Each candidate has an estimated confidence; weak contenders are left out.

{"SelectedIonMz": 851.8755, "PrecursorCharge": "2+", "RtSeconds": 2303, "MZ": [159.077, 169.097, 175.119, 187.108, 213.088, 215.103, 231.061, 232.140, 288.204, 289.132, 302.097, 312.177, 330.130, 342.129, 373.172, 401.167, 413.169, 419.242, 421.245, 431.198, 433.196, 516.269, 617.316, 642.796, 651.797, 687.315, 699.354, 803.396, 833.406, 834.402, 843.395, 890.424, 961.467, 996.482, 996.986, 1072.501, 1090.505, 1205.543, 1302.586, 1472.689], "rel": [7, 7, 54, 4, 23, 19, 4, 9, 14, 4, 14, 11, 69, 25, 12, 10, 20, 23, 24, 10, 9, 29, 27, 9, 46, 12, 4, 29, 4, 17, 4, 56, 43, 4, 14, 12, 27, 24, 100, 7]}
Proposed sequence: VDDAPDEASWTGFHR
P(correct): 99%
PTMs: none; Chemical formula: C74H103N21O26; Theoretical neutral mass: 1701.7383 Da; Precursor error: -1.1 ppm; Explained intensity: 83%; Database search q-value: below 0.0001
Explained peaks: {"y1": 175.119, "y2": 312.177, "y4": 516.269, "y5": 617.316, "y6": 803.396, "y7": 890.424, "y8": 961.467, "y9": 1090.505, "y10": 1205.543, "y11": 1302.586, "y11++": 651.797, "y12++": 687.315, "b2": 215.103, "b3": 330.130, "b4": 401.167, "y9-H2O": 1072.501, "y11-H2O++": 642.796, "a2": 187.108, "a4": 373.172, "internal-AS": 159.077, "internal-AP": 169.097, "internal-PD": 213.088, "internal-DD": 231.061, "internal-DDA": 302.097, "internal-PDE": 342.129, "internal-APDE": 413.169}

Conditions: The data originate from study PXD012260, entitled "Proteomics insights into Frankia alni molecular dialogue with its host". Sample species: Frankia alni ACN14a. Experimental condition: strain: ACN14a. The proteins had been digested by trypsin. The mass spectrometer used for acquisition was Q Exactive.